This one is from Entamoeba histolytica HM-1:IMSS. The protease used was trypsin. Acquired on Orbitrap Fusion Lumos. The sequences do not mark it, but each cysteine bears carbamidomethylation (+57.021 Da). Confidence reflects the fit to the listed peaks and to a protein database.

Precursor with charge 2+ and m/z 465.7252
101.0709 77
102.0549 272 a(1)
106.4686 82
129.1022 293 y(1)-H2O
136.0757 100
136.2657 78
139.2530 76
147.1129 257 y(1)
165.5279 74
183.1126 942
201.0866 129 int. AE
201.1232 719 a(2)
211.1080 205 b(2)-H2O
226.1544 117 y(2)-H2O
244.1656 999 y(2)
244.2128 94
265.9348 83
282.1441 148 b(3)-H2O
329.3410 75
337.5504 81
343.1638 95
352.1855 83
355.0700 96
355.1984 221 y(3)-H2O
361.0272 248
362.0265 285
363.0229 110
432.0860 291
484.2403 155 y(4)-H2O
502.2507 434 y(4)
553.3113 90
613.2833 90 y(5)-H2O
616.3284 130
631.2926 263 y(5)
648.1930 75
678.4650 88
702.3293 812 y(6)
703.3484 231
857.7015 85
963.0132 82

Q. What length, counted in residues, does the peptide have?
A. 8 residues long.

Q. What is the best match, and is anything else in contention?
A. EVAEEEPK
Chance of being right: 0.99

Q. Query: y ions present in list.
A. y1, y2, y4, y5 and y6.